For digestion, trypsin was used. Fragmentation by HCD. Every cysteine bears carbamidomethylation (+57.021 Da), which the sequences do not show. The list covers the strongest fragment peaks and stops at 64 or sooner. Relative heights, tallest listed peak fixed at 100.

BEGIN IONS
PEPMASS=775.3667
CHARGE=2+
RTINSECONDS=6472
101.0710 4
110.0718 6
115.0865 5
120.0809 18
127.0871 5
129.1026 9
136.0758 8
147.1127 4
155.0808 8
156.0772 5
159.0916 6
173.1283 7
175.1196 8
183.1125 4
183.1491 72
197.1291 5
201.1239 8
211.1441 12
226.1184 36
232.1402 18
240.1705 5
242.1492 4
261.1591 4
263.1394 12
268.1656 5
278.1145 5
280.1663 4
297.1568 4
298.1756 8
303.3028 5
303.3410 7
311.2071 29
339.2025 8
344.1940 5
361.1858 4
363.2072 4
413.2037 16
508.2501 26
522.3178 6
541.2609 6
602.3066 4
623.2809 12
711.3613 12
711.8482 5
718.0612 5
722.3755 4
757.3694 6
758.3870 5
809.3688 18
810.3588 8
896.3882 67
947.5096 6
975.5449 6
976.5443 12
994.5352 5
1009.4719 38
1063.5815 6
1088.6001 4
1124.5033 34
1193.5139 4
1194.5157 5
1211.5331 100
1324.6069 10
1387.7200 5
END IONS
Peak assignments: 175.1196 y(1), 232.1402 y(2), 361.1858 y(3), 508.2501 y(4), 623.2809 y(5), 896.3882 y(7), 1009.4719 y(8), 1124.5033 y(9), 1211.5331 y(10), 1324.6069 y(11), 226.1184 b(3), 339.2025 b(4), 541.2609 b(6), 1193.5139 y(10)-H2O, 1194.5157 y(10)-NH3, 101.0710 a(2), 311.2071 a(4), 127.0871 internal GP-CO, 155.0808 internal GP, 173.1283 internal IS-CO, 183.1125 internal IS-H2O, 183.1491 internal PI-CO, 201.1239 internal IS, 211.1441 internal PI, 268.1656 internal GPI, 280.1663 internal PIS-H2O, 298.1756 internal PIS, 413.2037 internal PISD, 120.0809 Imm-F, 159.0916 Imm-W
Peptide matches:
1. AGPISDISWDFEGR | 0.99
PTMs: none | Chemical formula: C69H100N18O23 | Calculated monoisotopic mass: 1548.7209 Da | Precursor error: -1.3 ppm | Cleavages seen: 10 of 13 | Order not shown by the fragments: A1-P3, S8-W9